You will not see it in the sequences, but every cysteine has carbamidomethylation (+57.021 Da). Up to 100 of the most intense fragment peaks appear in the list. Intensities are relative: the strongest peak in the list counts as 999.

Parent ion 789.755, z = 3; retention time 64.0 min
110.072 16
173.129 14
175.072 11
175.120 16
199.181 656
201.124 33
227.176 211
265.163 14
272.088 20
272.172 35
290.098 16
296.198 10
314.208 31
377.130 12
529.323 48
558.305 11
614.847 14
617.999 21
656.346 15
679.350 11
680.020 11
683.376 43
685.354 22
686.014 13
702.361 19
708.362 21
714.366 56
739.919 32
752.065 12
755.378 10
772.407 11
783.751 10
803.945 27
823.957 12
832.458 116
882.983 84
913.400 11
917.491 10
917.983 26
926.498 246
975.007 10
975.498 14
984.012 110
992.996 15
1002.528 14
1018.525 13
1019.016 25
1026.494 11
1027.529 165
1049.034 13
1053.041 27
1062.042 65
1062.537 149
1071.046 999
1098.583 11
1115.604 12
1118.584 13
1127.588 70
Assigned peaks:
y1 +R 175.120
y2 +P 272.172
y4 +TR 529.323
y4²⁺ 265.163
y6 +NE 772.407
y9 +LMV 1115.604
y9²⁺ 558.305
y10²⁺ +L 614.847
y12²⁺ +LH 739.919
y13²⁺ +Q 803.945
y14²⁺ +G 832.458
y15²⁺ +T 882.983
y16²⁺ +S 926.498
y17²⁺ +D 984.012
y18²⁺ +S 1027.529
y18³⁺ 685.354
y19²⁺ +S 1071.046
y19³⁺ 714.366
y20²⁺ +I 1127.588
y20³⁺ 752.065
b2 +II 227.176
b3 +S 314.208
b13²⁺ 683.376
y6-NH3 755.378
y9-NH3 1098.583
y16-H2O²⁺ 917.491
y16-NH3²⁺ 917.983
y17-H2O²⁺ 975.007
y17-NH3²⁺ 975.498
y18-H2O²⁺ 1018.525
y18-NH3²⁺ 1019.016
y19-H2O²⁺ 1062.042
y19-NH3²⁺ 1062.537
y20-H2O²⁺ 1118.584
b3-H2O 296.198
a2 199.181
precursor-H2O³⁺ 783.751
int IS-CO 173.129
int SS 175.072
int IS 201.124
int SSD-H2O 272.088
int SSD 290.098
int SSDS 377.130
H immonium 110.072
Candidate: IISSDSTGQLHLLMVNETRPR
Chance of being right: 0.99
PTMs: none
Chemical formula: C100H171N31O33S
Bonds covered: 16 of 20
Protein: Diphthine methyltransferase (DPH7, Q9BTV6)
Residues: 164-184
Organism: Homo sapiens
Precursor neutral mass: 2366.243 Da
Order taken from the database: L10-H11, M14-V15, N16-E17, T18-R19

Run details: The analysed material came from Homo sapiens. Digestion was done with trypsin. MS2 fragmentation method: HCD.